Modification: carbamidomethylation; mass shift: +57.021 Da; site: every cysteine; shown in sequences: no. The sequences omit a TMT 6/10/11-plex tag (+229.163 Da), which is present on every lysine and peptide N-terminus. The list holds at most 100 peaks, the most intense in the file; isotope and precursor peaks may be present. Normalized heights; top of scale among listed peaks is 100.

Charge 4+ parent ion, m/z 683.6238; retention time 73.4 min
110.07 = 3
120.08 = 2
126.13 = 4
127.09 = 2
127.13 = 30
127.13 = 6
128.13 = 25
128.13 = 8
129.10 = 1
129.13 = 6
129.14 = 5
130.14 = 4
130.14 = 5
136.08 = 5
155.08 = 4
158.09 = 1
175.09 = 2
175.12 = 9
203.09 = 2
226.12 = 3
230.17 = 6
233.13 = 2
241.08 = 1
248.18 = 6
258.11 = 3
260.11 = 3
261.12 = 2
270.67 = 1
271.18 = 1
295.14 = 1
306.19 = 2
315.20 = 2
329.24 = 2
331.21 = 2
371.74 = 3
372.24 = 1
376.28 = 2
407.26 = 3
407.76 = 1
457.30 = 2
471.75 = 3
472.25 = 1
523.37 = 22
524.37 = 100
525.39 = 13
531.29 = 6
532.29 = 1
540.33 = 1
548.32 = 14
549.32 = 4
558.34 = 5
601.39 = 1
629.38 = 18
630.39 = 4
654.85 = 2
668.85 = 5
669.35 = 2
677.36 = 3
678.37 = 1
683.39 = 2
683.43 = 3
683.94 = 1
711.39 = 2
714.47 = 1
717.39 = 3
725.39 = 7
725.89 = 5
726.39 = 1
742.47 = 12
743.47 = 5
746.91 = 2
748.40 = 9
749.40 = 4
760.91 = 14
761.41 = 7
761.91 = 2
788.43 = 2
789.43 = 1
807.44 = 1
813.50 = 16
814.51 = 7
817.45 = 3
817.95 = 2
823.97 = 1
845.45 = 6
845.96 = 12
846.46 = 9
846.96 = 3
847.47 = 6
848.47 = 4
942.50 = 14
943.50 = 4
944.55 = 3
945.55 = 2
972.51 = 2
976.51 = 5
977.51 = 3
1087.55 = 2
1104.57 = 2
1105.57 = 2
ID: CLNGLRETYLALGVPGASVAEGVR
Estimated confidence: confident, 99%
Molecular formula: C116[13C]4H200N33[15N]O36S
Precursor mass error: -1.1 ppm
Bond coverage: 12 of 23
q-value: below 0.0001
Residues the ladder does not order: C1-Y9, S18-V19, A20-E21, G22-V23
Assignments:
175.12,y1
331.21,y3
531.29,y5
717.39,y7
788.43,y8
845.45,y9
942.50,y10
471.75,y10^2+
668.85,b9^2+
725.39,b10^2+
760.91,b11^2+
817.45,b12^2+
845.96,b13^2+
158.09,y1-17
226.12,int PGA
258.11,int AEG
136.08,Y immonium
230.17,intact tag
126.13,tag reporter
127.13,tag reporter
127.13,tag reporter
128.13,tag reporter
128.13,tag reporter
129.13,tag reporter
129.14,tag reporter
130.14,tag reporter
130.14,tag reporter
472.25,y10^2+ iso1
532.29,y5 iso1
669.35,b9^2+ iso1
725.89,b10^2+ iso1
726.39,b10^2+ iso2
761.41,b11^2+ iso1
761.91,b11^2+ iso2
789.43,y8 iso1
817.95,b12^2+ iso1
846.46,b13^2+ iso1
846.96,b13^2+ iso2
943.50,y10 iso1
Further peaks fit a co-eluting peptide: VQTAIAMQEVAEPYIR, charge 3, m/z 683.37; its peaks: b2 457.30, y4 548.32, b3 558.34, b4 629.38, y5 677.36, b5 742.47, y6 748.40, b6 813.50, y7 847.47, b7 944.55, y8 976.51, y9 1104.57

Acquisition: organism=Synechococcus elongatus PCC 7942 = FACHB-805. The study installs and optimizes an orthogonal degron system for inducible, controlled protein degradation in the cyanobacterium Synechococcus elongatus PCC 7942. Proteome-wide effects were assessed by TMT-labelled quantitative proteomics comparing uninduced cultures with cultures induced for 2 h and 4 h, three replicates each, all multiplexed in one run. Experimental condition: strain: PCC 7942; method: TMT labelling, nanoLC-MS/MS Q Exactive HF-X, HCD DDA; mixed conditions: uninduced, 2 h induced, 4 h induced degron system (3 replicates each). Proteins were digested with trypsin.